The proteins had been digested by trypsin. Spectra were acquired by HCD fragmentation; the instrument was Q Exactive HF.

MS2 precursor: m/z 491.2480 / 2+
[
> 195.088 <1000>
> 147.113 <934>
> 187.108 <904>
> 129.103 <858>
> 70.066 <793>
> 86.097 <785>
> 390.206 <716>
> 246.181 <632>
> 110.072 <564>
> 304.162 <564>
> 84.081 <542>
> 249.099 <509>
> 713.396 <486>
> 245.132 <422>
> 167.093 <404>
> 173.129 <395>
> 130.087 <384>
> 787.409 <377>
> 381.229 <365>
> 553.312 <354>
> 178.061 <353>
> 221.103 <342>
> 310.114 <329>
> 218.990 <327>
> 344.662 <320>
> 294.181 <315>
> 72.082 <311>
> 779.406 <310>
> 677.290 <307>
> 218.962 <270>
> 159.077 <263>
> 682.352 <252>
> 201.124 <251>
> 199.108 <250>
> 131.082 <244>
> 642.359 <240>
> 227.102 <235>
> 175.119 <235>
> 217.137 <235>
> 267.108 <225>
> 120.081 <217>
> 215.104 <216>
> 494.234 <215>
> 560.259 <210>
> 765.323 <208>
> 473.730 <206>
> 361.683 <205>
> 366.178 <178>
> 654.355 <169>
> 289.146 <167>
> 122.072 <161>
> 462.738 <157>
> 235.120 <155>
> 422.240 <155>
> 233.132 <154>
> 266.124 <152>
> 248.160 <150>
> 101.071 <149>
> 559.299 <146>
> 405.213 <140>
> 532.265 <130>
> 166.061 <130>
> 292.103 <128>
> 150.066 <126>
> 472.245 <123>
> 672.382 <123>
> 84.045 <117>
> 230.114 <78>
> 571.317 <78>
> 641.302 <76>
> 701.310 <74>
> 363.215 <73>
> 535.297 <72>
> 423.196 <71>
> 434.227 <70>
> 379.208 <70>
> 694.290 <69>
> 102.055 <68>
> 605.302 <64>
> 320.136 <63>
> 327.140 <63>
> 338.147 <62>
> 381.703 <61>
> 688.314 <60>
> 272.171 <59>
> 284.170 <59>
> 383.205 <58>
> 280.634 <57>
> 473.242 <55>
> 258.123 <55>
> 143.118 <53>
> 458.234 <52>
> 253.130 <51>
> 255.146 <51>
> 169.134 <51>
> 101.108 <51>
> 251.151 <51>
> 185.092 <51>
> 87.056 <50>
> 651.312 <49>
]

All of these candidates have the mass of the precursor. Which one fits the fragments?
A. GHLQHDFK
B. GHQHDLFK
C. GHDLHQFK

Choice C, GHDLHQFK.

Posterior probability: 0.99
Peak assignments: y1 +K (147.113), y2 +F (294.181), y3 +Q (422.240), y4 +H (559.299), y5 +L (672.382), y6 +D (787.409), y7++ +H (462.738), b2 +GH (195.088), b3 +D (310.114), b4 +L (423.196), b5 +H (560.259), b5++ (280.634), b6 +Q (688.314), b6++ (344.662), y1-H2O (129.103), y1-NH3 (130.087), y3-NH3 (405.213), b3-H2O (292.103), a2 (167.093), a5 (532.265), int HDL (366.178), int LHQ (379.208), int DLHQ (494.234), imm. Q-NH3 (84.045), imm. K-NH3 (84.081), imm. L/I (86.097), imm. Q (101.071), imm. K (101.108), imm. H (110.072), imm. F (120.081)